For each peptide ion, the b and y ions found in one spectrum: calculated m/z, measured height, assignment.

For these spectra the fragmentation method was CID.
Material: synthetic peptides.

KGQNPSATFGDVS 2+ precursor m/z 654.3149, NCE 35
186.1237 1 b2
205.1183 1 y2
314.1823 1 b3
320.1452 1 y3
342.1772 1 b7^2+
377.1667 1 y4
428.2252 4 b4
466.2352 1 b9^2+
494.7460 1 b10^2+
524.2351 5 y5
525.2780 1 b5
552.2595 16 b11^2+
601.7936 100 b12^2+
612.3100 2 b6
625.2828 5 y6
683.3471 8 b7
696.3199 1 y7
783.3519 1 y8
784.3948 7 b8
880.4047 5 y9
931.4632 6 b9
988.4847 2 b10
994.4476 1 y10
1103.5116 10 b11
1122.5062 1 y11
1179.5277 1 y12
1202.5801 1 b12

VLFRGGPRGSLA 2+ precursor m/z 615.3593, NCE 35
203.1390 4 y2
213.1598 12 b2
290.1711 2 y3
329.1876 1 y7^2+
347.1925 2 y4
360.2282 3 b3
364.2161 1 b7^2+
435.7488 7 y9^2+
442.2667 48 b8^2+
470.7774 9 b9^2+
503.2936 6 y5
509.2831 31 y10^2+
514.2934 37 b10^2+
516.3293 33 b4
565.8251 10 y11^2+
570.8354 99 b11^2+
573.3508 23 b5
600.3464 26 y6
630.3722 12 b6
657.3679 18 y7
714.3893 100 y8
727.4250 3 b7
870.4904 2 y9
883.5261 4 b8
940.5475 1 b9
1017.5588 15 y10
1027.5796 1 b10
1130.6429 1 y11

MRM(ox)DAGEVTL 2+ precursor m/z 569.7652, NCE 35
233.1496 26 y2
288.1489 1 b2
311.1278 1 b5^2+
332.2180 4 y3
404.1598 2 b7^2+
435.1843 1 b3
453.6940 21 b8^2+
461.2606 1 y4
504.2179 100 b9^2+
504.2449 100 y9^2+
518.2820 2 y5
550.2112 2 b4
589.3192 1 y6
621.2484 6 b5
678.2698 2 b6
704.3461 1 y7
807.3124 17 b7
851.3815 1 y8
906.3808 56 b8
1007.4285 4 b9
1007.4826 4 y9

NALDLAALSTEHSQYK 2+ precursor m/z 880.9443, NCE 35
299.1714 5 b3
310.1761 4 y2
414.1983 17 b4
438.2347 4 y3
490.2276 4 y8^2+
525.2667 20 y4
527.2824 5 b5
546.7697 1 y9^2+
582.2882 6 y10^2+
598.3195 13 b6
617.8068 7 y11^2+
662.3256 25 y5
662.3306 25 b13^2+
669.3566 23 b7
674.3488 16 y12^2+
726.3599 1 b14^2+
731.8622 17 y13^2+
782.4407 25 b8
788.4043 35 y14^2+
791.3682 22 y6
807.8915 10 b15^2+
823.9229 15 y15^2+
869.4727 9 b9
892.4159 29 y7
970.5204 1 b10
979.4479 100 y8
1092.5320 64 y9
1099.5630 2 b11
1163.5691 64 y10
1234.6062 42 y11
1236.6219 24 b12
1323.6539 9 b13
1347.6903 17 y12
1451.7125 7 b14
1462.7173 19 y13
1575.8013 1 y14
1614.7759 15 b15

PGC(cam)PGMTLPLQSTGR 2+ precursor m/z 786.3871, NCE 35
232.1404 1 y2
315.1122 30 b3
333.1881 2 y3
379.7114 1 y7^2+
412.1649 2 b4
420.2201 8 y4
436.2534 1 y8^2+
469.1864 3 b5
548.2787 7 y5
552.2975 2 y10^2+
600.2269 18 b6
629.3347 18 y12^2+
661.3628 4 y6
701.2745 12 b7
709.3500 37 y13^2+
737.8607 4 y14^2+
758.4155 100 y7
814.3586 16 b8
871.4996 28 y8
911.4114 2 b9
972.5472 40 y9
1024.4955 5 b10
1103.5878 7 y10
1152.5540 6 b11
1160.6093 5 y11
1239.5861 3 b12
1257.6620 82 y12
1340.6337 1 b13
1397.6552 3 b14
1417.6926 1 y13
1474.7141 1 y14

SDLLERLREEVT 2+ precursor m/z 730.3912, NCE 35
219.1339 1 y2
316.1503 2 b3
348.1765 1 y3
414.2347 1 b7^2+
429.2344 1 b4
451.7563 8 y7^2+
477.2191 1 y4
492.2853 4 b8^2+
516.2776 1 y8^2+
556.8066 9 b9^2+
558.2770 1 b5
572.8196 1 y9^2+
621.3279 29 b10^2+
629.3617 100 y10^2+
633.3203 1 y5
670.8621 8 b11^2+
686.8752 1 y11^2+
714.3781 2 b6
746.4043 3 y6
827.4622 1 b7
902.5054 1 y7
983.5632 1 b8
1031.5480 1 y8
1112.6058 1 b9
1144.6321 1 y9
1241.6484 1 b10
1257.7162 1 y10
1340.7168 1 b11

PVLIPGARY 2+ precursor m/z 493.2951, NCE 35
182.0812 4 y1
197.1284 15 b2
282.1505 1 y5^2+
310.2125 35 b3
338.1823 1 y2
338.6925 1 y6^2+
395.2345 22 y7^2+
402.7581 8 b8^2+
409.2194 1 y3
423.2966 42 b4
444.7687 1 y8^2+
466.2408 4 y4
520.3494 1 b5
563.2936 100 y5
577.3708 1 b6
648.4079 1 b7
676.3777 15 y6
789.4617 34 y7
804.5090 4 b8
888.5302 1 y8